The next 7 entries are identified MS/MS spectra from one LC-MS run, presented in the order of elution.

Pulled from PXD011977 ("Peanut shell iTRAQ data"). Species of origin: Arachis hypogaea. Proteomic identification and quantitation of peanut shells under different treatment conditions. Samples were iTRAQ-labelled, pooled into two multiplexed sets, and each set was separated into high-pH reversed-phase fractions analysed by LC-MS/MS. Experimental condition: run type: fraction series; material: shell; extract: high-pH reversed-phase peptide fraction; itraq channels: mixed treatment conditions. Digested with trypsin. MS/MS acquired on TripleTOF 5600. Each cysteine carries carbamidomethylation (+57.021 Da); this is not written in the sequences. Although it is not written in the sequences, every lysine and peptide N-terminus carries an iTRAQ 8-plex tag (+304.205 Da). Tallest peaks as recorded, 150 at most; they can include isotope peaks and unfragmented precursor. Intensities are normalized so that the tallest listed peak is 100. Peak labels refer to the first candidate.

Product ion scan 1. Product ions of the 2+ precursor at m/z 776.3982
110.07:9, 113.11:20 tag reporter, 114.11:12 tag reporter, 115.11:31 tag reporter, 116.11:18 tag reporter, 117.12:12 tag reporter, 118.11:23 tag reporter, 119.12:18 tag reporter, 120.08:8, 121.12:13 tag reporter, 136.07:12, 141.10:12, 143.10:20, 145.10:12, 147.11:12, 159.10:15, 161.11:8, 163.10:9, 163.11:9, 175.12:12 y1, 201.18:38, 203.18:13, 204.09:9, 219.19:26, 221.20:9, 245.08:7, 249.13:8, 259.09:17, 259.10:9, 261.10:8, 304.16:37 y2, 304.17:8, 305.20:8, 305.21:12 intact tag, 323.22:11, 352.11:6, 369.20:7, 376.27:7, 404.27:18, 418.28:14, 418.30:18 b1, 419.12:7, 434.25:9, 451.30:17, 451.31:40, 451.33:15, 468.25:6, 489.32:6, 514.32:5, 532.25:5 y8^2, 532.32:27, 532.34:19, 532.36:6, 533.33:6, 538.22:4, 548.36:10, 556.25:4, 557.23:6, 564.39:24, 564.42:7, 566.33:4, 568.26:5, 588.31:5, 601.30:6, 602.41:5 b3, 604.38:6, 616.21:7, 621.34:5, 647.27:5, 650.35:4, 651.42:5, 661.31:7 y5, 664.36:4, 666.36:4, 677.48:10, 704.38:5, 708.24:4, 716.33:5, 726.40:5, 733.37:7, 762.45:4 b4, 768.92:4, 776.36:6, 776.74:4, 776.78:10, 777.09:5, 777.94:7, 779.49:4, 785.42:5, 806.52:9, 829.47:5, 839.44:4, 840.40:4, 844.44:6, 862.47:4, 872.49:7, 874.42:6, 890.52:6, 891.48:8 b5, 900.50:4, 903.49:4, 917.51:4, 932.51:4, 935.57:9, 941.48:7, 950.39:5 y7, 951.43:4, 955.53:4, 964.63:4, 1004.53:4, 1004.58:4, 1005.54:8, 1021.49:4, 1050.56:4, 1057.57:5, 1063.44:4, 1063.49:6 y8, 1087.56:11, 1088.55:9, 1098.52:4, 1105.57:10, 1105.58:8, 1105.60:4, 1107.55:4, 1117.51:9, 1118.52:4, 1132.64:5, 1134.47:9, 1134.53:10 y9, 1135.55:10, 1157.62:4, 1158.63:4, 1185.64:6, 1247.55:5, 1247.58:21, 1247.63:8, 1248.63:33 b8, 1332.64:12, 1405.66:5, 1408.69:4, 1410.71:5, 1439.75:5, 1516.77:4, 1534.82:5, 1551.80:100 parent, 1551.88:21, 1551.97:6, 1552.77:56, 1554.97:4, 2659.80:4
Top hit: LALCEELDER
Confidence: strong, 90%
Alternatives: none found

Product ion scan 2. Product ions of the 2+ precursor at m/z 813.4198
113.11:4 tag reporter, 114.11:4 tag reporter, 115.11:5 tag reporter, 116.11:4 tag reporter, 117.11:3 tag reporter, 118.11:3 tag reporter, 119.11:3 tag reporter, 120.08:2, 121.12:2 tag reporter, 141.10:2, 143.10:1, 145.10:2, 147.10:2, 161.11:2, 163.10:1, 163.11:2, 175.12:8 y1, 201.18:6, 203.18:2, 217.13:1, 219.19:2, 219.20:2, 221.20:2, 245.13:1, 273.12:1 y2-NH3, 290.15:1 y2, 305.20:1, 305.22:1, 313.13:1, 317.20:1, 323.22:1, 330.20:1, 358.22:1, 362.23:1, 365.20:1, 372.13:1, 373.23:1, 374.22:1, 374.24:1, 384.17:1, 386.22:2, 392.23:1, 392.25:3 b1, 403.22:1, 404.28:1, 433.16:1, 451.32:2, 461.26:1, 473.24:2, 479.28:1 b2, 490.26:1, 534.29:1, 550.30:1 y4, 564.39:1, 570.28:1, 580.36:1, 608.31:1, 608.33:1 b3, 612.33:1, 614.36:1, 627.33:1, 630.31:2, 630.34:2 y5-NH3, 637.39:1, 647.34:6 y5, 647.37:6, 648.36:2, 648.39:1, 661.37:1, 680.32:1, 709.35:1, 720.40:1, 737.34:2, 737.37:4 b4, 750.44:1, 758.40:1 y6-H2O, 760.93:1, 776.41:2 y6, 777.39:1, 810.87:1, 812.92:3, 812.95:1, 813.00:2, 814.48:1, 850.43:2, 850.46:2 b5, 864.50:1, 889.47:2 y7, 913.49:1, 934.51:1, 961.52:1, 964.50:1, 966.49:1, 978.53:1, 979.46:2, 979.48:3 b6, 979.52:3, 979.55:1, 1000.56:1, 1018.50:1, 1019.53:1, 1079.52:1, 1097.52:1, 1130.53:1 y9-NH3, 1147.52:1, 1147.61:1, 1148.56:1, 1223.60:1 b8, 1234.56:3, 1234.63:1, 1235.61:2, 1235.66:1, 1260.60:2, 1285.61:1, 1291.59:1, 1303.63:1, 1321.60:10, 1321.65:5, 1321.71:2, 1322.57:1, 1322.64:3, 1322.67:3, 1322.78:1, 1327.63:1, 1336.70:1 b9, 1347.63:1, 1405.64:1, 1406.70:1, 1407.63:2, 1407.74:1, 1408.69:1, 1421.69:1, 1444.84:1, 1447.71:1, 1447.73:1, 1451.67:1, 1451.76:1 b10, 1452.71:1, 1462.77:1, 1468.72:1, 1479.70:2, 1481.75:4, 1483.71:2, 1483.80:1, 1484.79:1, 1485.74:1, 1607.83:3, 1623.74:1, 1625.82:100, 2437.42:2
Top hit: SSEELEPFLDR
Confidence: strong, 90%
Alternatives: none found

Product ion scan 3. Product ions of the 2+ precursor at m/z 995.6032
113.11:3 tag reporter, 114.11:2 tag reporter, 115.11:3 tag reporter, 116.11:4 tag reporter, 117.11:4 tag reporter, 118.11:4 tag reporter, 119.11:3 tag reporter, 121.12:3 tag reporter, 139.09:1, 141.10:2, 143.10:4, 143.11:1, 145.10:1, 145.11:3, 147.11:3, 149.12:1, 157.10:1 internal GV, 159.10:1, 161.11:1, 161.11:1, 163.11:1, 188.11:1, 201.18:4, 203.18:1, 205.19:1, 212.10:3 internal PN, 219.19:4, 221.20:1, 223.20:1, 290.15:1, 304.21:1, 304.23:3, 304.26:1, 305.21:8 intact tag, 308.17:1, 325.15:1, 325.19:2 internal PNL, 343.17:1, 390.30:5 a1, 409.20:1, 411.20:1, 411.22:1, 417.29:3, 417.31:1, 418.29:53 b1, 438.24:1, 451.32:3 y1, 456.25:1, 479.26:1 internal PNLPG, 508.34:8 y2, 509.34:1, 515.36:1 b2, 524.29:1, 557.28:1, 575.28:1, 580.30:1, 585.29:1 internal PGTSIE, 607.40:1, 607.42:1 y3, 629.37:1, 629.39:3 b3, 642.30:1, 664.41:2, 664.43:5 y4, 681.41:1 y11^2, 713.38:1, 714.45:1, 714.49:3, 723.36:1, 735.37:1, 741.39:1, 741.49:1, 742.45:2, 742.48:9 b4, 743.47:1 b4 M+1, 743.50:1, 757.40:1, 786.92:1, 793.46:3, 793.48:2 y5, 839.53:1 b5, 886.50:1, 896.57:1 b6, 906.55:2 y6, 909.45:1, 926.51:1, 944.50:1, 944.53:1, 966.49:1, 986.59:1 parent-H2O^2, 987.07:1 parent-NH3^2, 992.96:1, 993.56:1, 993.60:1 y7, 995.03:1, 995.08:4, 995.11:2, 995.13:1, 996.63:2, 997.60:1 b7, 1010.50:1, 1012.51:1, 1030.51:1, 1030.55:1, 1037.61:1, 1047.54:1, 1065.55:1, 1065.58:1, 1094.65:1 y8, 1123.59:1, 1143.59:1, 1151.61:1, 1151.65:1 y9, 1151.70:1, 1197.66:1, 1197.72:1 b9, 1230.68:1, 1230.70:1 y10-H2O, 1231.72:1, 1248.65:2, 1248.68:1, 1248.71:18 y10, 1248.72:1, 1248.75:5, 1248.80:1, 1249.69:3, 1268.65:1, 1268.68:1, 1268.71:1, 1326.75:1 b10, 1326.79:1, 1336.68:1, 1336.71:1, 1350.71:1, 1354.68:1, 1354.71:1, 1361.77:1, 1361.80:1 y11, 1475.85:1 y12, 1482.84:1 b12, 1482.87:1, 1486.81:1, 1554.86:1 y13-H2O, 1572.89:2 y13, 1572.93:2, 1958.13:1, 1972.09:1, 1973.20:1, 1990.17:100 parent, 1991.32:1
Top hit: LPNLPGTSIEGVGK
Confidence: very strong, 99%
Alternatives: none found

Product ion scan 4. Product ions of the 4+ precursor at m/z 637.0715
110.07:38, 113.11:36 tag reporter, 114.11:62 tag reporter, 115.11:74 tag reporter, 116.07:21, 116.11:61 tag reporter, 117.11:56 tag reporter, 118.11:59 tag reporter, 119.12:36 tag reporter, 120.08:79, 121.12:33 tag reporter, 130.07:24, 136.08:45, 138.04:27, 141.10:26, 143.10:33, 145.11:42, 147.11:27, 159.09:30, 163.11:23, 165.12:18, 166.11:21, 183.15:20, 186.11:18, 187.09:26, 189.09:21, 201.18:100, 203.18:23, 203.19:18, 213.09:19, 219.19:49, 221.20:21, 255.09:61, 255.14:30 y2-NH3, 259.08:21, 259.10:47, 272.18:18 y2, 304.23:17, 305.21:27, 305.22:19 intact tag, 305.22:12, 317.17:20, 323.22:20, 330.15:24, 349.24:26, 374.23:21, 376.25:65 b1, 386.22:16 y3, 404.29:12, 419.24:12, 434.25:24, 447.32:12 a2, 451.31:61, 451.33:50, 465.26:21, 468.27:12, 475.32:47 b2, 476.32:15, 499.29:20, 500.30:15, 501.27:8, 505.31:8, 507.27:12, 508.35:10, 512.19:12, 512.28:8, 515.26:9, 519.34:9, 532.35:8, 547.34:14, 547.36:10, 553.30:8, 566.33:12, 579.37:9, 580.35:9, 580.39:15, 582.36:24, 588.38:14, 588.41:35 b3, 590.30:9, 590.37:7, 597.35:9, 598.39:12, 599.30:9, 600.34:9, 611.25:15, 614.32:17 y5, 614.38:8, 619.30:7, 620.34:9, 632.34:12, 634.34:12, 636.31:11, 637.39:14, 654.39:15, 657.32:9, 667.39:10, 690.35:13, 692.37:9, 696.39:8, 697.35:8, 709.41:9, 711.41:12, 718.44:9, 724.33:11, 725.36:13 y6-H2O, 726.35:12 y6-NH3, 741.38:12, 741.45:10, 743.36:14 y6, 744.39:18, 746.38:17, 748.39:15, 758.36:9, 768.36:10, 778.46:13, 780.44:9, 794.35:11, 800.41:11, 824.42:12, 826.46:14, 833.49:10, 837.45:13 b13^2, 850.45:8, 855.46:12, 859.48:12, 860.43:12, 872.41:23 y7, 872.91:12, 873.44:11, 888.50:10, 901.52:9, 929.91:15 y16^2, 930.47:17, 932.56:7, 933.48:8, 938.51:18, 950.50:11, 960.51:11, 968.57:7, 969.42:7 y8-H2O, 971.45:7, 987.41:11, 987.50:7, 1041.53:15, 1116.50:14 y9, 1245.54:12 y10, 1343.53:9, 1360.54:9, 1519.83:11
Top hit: AVLVDGVSRVEEDEEDLNPR
Confidence: very strong, 99%
Alternatives: none found

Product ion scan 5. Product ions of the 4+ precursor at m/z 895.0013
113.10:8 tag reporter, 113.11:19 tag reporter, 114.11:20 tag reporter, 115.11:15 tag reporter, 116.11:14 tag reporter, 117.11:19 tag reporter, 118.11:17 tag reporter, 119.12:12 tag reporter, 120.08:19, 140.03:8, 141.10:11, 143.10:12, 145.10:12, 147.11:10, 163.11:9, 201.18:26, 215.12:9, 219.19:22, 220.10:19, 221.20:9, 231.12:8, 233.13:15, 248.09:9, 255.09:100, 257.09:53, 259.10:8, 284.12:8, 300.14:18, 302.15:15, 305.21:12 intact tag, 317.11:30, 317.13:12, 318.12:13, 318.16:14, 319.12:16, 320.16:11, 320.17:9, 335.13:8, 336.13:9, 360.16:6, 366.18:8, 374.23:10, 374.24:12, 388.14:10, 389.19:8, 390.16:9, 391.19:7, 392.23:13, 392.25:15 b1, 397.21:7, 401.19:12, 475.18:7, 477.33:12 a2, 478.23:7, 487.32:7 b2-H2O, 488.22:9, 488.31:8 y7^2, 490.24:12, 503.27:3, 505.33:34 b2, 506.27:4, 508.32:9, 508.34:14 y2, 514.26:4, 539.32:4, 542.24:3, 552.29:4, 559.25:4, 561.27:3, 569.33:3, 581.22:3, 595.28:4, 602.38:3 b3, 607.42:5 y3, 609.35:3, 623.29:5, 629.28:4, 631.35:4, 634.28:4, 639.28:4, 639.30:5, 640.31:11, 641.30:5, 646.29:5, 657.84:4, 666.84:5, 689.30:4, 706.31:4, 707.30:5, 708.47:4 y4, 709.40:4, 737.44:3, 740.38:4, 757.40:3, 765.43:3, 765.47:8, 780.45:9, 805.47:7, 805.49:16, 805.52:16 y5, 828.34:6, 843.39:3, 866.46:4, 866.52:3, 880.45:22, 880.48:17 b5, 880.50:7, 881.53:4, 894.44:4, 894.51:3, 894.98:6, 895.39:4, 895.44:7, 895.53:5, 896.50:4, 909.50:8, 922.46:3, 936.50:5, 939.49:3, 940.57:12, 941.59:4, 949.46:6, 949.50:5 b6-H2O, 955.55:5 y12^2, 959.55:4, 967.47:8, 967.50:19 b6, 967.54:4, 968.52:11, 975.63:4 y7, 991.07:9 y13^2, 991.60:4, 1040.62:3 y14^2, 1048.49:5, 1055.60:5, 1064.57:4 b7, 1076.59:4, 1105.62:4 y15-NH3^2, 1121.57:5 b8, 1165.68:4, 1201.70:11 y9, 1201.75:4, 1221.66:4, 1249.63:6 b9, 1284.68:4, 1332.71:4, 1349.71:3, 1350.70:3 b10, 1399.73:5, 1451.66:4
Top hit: SLPYDSPGQTFVAFEKPEGLPTVGK
Confidence: very strong, 99%
Alternatives: none found

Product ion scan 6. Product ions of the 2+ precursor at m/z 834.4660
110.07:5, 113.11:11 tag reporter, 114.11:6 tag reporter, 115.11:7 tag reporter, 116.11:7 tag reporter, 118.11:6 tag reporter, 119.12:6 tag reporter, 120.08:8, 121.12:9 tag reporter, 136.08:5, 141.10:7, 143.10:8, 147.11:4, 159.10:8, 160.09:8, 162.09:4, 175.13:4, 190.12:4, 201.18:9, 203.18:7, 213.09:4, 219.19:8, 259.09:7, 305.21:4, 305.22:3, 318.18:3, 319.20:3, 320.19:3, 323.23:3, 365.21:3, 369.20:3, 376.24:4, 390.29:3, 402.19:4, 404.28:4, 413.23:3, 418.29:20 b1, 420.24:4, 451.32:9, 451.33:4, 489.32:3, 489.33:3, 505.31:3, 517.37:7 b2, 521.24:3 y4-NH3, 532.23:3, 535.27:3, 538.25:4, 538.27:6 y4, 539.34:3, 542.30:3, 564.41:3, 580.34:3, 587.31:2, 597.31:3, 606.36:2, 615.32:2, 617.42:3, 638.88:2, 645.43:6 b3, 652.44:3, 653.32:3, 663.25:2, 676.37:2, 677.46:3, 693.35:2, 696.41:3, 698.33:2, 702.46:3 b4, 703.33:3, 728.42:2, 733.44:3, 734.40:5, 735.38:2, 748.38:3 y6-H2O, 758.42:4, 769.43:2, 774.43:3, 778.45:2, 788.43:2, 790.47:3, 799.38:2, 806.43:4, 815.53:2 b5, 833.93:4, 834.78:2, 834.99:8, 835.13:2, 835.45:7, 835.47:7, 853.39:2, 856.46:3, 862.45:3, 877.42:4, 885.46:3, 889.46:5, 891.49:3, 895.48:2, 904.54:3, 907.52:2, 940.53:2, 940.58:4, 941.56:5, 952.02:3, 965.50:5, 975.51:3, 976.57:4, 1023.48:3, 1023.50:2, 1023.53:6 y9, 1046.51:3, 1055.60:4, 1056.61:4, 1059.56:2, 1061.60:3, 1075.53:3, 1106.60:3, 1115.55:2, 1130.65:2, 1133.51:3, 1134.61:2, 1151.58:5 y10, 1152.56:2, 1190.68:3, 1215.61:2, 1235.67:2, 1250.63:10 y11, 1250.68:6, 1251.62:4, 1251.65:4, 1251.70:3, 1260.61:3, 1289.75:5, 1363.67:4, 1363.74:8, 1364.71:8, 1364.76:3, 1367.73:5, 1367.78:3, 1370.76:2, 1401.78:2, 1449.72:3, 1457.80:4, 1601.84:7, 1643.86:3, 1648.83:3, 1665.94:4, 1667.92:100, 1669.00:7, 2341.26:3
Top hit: IVQGLSIDEFSR
Confidence: strong, 90%
Alternatives: none found

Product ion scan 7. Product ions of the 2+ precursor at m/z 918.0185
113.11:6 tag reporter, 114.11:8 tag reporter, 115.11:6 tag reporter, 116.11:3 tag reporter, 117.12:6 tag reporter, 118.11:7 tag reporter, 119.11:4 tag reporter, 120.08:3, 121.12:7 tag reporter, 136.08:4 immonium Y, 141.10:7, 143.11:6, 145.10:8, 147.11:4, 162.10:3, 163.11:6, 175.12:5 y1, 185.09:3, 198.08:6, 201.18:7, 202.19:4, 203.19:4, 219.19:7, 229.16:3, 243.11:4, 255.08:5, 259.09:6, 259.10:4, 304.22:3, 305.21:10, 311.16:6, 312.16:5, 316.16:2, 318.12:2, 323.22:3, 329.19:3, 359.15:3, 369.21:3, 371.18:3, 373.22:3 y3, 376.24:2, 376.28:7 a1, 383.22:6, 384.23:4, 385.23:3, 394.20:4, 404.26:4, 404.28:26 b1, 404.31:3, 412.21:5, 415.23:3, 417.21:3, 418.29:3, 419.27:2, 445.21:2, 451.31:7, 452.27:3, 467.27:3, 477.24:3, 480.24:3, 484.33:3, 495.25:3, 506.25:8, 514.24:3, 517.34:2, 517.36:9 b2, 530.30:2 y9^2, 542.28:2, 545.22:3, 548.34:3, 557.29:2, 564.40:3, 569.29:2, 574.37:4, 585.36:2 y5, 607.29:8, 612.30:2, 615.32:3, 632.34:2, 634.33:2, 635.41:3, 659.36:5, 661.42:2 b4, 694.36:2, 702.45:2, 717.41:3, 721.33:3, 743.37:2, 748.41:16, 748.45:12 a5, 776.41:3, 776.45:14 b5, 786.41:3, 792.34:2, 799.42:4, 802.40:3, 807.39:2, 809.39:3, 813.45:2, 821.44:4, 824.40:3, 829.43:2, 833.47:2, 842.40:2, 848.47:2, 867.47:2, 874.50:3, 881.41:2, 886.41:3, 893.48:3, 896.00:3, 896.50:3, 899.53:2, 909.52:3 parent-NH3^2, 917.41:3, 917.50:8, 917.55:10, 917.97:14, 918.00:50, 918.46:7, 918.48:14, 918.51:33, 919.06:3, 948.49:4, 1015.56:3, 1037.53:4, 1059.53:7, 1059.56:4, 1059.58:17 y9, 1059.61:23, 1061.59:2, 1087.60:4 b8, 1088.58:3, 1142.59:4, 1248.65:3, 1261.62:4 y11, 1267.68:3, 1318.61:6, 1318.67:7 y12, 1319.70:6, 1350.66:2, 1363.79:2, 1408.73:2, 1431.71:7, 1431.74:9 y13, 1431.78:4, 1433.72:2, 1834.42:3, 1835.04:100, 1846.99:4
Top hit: VLGSDPVDYLVTPR
Confidence: very strong, 99%
Alternatives: none found